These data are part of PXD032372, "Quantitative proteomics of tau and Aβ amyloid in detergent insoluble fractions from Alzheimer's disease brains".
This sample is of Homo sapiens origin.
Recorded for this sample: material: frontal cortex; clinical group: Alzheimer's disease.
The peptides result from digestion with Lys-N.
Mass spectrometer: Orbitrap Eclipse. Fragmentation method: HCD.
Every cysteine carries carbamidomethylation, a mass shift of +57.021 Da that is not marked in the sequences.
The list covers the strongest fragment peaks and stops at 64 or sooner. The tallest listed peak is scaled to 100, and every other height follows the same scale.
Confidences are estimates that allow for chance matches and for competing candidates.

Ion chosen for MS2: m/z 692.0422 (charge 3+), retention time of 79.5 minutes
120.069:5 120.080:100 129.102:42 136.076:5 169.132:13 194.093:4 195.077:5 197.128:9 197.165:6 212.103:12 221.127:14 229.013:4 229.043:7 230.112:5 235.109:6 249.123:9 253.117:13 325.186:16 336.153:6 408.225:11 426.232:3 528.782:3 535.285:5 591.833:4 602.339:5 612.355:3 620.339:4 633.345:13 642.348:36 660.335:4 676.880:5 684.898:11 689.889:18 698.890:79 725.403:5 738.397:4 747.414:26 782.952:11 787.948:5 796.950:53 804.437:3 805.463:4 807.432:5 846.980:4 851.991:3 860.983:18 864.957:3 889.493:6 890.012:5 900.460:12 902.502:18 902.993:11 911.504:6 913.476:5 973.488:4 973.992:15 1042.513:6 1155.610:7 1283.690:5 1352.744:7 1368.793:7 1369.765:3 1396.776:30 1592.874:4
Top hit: KLLEGEENRITIPVQTFS (0.99)
Chemical formula: C92H152N24O30; Calculated mass: 2073.1106 Da; Precursor mass error: -2.8 ppm; Backbone bonds with an ion: 7 of 17; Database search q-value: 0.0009; From protein: Glial fibrillary acidic protein (GFAP, P14136); Position in protein: 368-385; Specificity: one end was not made by the enzyme
What each peak is:
- y2, 253.117
- b9(2+), 535.285
- b11, 1283.690
- b11(2+), 642.348
- b12, 1396.776
- b12(2+), 698.890
- b13(2+), 747.414
- b14(2+), 796.950
- b15(2+), 860.983
- b16(2+), 911.504
- y2-H2O, 235.109
- y3-H2O, 336.153
- y6-H2O, 660.335
- b3-H2O(2+), 169.132
- b11-H2O(2+), 633.345
- b12-H2O(2+), 689.889
- b14-H2O(2+), 787.948
- b16-H2O(2+), 902.502
- b16-NH3(2+), 902.993
- internal-PV, 197.128
- internal-QT-H2O, 212.103
- internal-TF-CO, 221.127
- internal-QT, 230.112
- internal-TF, 249.123
- internal-PVQ, 325.186
- internal-PVQT, 426.232
- immonium F, 120.080